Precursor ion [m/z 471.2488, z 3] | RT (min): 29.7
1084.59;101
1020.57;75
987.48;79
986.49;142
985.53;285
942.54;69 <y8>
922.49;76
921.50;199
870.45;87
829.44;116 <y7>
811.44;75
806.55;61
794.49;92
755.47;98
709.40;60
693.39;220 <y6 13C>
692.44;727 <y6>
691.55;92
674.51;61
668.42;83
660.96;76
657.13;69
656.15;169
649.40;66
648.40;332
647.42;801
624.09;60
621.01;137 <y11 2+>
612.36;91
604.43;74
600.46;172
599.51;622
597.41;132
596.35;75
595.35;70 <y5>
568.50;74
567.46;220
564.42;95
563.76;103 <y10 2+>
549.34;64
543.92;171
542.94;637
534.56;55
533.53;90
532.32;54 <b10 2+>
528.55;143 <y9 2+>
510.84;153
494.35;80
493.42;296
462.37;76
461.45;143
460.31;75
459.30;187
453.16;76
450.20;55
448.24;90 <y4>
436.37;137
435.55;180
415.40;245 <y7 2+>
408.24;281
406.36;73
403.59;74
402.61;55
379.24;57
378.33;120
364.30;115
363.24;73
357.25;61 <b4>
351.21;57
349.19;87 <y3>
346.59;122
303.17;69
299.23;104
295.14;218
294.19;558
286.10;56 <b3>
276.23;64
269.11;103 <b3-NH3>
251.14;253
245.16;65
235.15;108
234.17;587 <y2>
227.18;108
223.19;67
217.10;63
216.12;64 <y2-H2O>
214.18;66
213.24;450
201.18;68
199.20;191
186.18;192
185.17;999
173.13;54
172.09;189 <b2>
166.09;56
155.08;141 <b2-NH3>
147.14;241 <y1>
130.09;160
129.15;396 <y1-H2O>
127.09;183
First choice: GNNALLHPFVDSK
Confidence: 0.99
Elemental formula: C63H98N18O19
Monoisotopic mass: 1410.7256 Da
Share of listed intensity explained: 24%
Bond coverage: 11 of 12
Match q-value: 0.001
Source protein: DNA gyrase/topoisomerase IV subunit A (Ccel_1399, B8I1F5)
Protein positions: 90-102
Precursor neutral mass: 1410.725 Da
Stretches of unproven order: G1-N2

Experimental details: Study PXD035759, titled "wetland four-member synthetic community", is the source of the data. The protein sample was treated with trypsin for digestion. Spectra were recorded on LTQ Orbitrap Elite using HCD fragmentation. Expect fragment mass errors of up to 0.5 m/z.